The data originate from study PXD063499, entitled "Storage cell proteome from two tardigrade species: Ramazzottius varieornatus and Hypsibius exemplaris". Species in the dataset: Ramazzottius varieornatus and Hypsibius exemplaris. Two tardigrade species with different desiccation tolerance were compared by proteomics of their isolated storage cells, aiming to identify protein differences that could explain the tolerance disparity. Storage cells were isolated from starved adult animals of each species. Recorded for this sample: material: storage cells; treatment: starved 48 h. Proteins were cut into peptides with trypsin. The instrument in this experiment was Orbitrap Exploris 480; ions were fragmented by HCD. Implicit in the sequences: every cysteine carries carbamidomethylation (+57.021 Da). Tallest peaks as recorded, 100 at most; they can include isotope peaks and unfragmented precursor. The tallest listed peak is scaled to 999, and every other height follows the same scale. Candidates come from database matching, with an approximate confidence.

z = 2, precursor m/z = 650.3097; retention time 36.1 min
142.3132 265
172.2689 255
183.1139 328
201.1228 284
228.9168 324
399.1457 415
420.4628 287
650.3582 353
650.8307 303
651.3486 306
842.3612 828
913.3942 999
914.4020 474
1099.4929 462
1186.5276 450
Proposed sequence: ISSVASDATSM[Dioxidation]AK (long shot)
Precursor neutral mass: 1298.605 Da
Ions assigned: b2-H2O = 183.1139; b2 = 201.1228; y8 = 842.3612; y9 = 913.3942; y9+i = 914.4020; y11 = 1099.4929; y12 = 1186.5276